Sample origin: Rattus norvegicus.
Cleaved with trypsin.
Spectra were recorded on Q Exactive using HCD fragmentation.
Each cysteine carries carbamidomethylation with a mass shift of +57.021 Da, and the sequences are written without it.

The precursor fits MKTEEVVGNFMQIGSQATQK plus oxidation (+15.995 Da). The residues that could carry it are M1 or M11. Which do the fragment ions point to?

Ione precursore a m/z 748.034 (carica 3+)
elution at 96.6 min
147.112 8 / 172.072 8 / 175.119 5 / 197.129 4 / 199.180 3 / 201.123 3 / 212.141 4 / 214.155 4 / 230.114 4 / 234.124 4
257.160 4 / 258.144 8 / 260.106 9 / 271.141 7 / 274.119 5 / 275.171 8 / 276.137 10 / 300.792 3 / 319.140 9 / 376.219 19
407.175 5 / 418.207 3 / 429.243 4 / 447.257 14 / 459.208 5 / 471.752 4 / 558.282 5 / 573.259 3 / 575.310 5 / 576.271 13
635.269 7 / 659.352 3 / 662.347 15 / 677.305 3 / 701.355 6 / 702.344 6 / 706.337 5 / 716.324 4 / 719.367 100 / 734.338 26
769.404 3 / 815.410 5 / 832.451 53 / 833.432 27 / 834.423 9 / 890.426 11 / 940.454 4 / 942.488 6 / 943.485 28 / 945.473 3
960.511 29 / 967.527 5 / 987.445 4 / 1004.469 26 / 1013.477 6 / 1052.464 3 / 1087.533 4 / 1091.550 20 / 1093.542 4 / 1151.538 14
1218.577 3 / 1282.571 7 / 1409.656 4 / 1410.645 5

The peptide is M(+15.99)KTEEVVGNFMQIGSQATQK; the site is M1. Evidence: b6+ at 734.338, b9+ at 1004.469 and y10+ at 1091.550. Fits M1. Does not fit M11.

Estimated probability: 0.99
Assigned peaks: 719.367 = y7+ | 832.451 = y8+ | 960.511 = y9+ | 943.485 = y9-NH3+ | 734.338 = b6+ | 1004.469 = b9+ | 1091.550 = y10+ | 376.219 = y3+ | 662.347 = y6+ | 1151.538 = b10+ | 447.257 = y4+ | 576.271 = b10++ | 890.426 = b8+ | 276.137 = b2+ | 260.106 = int. MQ | 319.140 = int. GNF | 147.112 = y1+ | 258.144 = y2-NH3+ | 172.072 = int. GN | 275.171 = y2+ | 635.269 = b5+ | 1282.571 = b11+ | 271.141 = int. VGN | 701.355 = y7-H2O+ | 702.344 = y7-NH3+ | 1410.645 = b12+ | 459.208 = int. TEEV | 575.310 = y5+ | 407.175 = int. FMQ | 558.282 = y5-NH3+ | 716.324 = b6-H2O+ | 471.752 = y9-H2O++ | 257.160 = y2-H2O+ | 212.141 = b2-CH4SO+ | 987.445 = b9-NH3+ | 230.114 = int. TQ | 429.243 = y4-H2O+ | 1087.533 = b10-CH4SO+ | 769.404 = b7-CH4SO+ | 418.207 = int. VGNF | 1218.577 = b11-CH4SO+